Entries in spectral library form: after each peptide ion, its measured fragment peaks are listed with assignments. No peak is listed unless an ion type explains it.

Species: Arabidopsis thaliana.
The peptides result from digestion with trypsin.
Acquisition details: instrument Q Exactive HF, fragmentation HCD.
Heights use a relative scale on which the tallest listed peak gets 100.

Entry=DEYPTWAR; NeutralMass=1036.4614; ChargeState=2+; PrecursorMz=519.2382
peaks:
102.055, 3% "imm. E"
136.076, 67% "imm. Y"
159.091, 1% "imm. W"
171.113, 2% "int PT-CO"
175.119, 9% "y_1"
199.108, 2% "int PT"
217.082, 37% "a_2"
233.129, 8% "int YP-CO"
245.077, 54% "b_2"
246.155, 4% "y_2"
261.124, 5% "int YP"
315.672, 16% "y_5²⁺"
397.202, 5% "y_6²⁺"
408.144, 2% "b_3"
415.208, 1% "y_3-NH3"
432.236, 6% "y_3"
533.285, 12% "y_4"
612.323, 4% "y_5-H2O"
613.311, 3% "y_5-NH3"
630.336, 100% "y_5"
793.401, 20% "y_6"
END
Chance of being right: 0.99

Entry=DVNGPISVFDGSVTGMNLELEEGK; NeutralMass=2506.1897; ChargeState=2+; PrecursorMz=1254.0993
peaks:
129.102, 19% "y_1-H2O"
204.134, 46% "y_2"
333.178, 17% "y_3"
382.210, 15% "int NGPI"
386.166, 21% "b_4"
462.216, 64% "y_4"
575.301, 60% "y_5"
578.298, 16% "b_6-H2O"
704.352, 28% "y_6"
764.398, 27% "b_8-H2O"
931.481, 27% "y_8"
1119.530, 57% "y_10"
1220.586, 92% "y_11"
1319.645, 53% "y_12"
1406.664, 18% "y_13"
1463.703, 52% "y_14"
1725.819, 100% "y_16"
1911.877, 27% "y_18"
END
Chance of being right: 0.99

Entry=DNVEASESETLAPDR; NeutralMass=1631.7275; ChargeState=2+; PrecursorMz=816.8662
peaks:
175.119, 24% "y_1"
230.078, 100% "b_2"
329.147, 20% "b_3"
387.202, 96% "y_3"
458.236, 56% "y_4"
888.450, 24% "y_8"
1104.524, 54% "y_10"
1175.561, 57% "y_11"
1304.608, 18% "y_12"
END
Chance of being right: 0.90

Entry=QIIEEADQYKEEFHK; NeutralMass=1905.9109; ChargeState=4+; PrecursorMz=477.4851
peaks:
101.071, 23% "a_1"
102.055, 100% "imm. E"
110.072, 55% "imm. H"
129.102, 67% "y_1-H2O"
130.087, 12% "y_1-NH3"
136.076, 28% "imm. Y"
147.113, 38% "y_1"
187.072, 13% "int AD"
214.155, 77% "a_2"
215.139, 34% "int IE-CO"
224.140, 66% "b_2-H2O"
225.123, 11% "b_2-NH3"
242.149, 52% "b_2"
243.134, 38% "int IE"
244.094, 45% "int DQ"
266.161, 11% "y_2-H2O"
284.172, 37% "y_2"
285.136, 15% "int FH"
292.166, 9% "int YK"
315.130, 14% "int ADQ"
337.224, 71% "b_3-H2O"
338.208, 11% "b_3-NH3"
355.234, 27% "b_3"
409.212, 11% "y_6²⁺"
431.241, 31% "y_3"
466.264, 82% "b_4-H2O"
484.278, 31% "b_4"
490.741, 27% "y_7²⁺"
543.217, 10% "int EEFH"
545.771, 29% "y_8-H2O²⁺"
546.263, 75% "y_8-NH3²⁺"
554.778, 14% "y_8²⁺"
560.282, 12% "y_4"
595.312, 65% "b_5-H2O"
603.278, 31% "y_9-H2O²⁺"
612.286, 70% "y_9²⁺"
647.811, 65% "y_10²⁺"
671.313, 24% "y_5-H2O"
689.324, 61% "y_5"
703.324, 23% "y_11-H2O²⁺"
712.326, 9% "y_11²⁺"
767.833, 9% "y_12-H2O²⁺"
768.344, 12% "y_12-NH3²⁺"
776.847, 14% "y_12²⁺"
817.410, 21% "y_6"
980.484, 34% "y_7"
END
Chance of being right: 0.99